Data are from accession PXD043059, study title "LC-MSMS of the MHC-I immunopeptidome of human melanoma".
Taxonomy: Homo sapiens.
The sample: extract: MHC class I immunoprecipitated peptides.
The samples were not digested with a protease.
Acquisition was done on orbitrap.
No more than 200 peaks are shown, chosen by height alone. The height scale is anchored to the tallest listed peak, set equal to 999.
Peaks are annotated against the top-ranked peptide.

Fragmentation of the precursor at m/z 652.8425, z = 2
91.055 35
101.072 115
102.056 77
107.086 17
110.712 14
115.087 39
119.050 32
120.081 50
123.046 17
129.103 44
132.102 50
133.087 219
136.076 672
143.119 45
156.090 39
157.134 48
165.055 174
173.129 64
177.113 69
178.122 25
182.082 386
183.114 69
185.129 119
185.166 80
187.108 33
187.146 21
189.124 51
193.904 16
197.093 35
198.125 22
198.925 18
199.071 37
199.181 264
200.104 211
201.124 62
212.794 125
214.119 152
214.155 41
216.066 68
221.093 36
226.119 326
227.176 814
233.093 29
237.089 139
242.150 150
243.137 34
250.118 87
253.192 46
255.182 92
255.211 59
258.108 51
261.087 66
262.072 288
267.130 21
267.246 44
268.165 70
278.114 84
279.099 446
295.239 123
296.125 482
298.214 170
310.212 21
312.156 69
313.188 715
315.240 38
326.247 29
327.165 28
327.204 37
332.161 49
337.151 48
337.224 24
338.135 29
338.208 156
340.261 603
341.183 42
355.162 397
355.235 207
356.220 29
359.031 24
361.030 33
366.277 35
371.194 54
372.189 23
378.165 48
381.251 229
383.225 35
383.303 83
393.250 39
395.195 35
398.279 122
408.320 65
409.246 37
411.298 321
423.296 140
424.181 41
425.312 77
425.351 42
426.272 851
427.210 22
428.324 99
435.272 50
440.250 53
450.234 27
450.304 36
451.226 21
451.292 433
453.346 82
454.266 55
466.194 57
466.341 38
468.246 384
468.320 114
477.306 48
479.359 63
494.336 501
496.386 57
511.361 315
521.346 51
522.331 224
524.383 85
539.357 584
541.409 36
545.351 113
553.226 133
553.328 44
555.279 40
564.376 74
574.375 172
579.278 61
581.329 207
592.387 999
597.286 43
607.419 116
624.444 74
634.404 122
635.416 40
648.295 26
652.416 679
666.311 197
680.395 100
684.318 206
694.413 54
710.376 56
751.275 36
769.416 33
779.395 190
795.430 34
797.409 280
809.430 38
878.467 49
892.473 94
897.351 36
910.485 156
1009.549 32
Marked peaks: 182.082 = y1+; 296.125 = y2+; 395.195 = y3+; 878.467 = y7+; 201.124 = b2+; 555.279 = b5+; 684.318 = b6+; 797.409 = b7+; 910.485 = b8+; 1009.549 = b9+; 278.114 = y2-H2O+; 279.099 = y2-NH3+; 378.165 = y3-NH3+; 183.114 = b2-H2O+; 312.156 = b3-H2O+; 666.311 = b6-H2O+; 779.395 = b7-H2O+; 892.473 = b8-H2O+; 173.129 = a2+; 769.416 = a7+; 101.072 = imm. Q; 102.056 = imm. E; 136.076 = imm. Y
Proposed sequence: LSEPQELLVNY - 0.99
Mods: none
Chemical formula: C59H93N13O20
Calculated mass: 1303.6660 Da
Error: +3.4 ppm
Bonds covered: 8 of 10
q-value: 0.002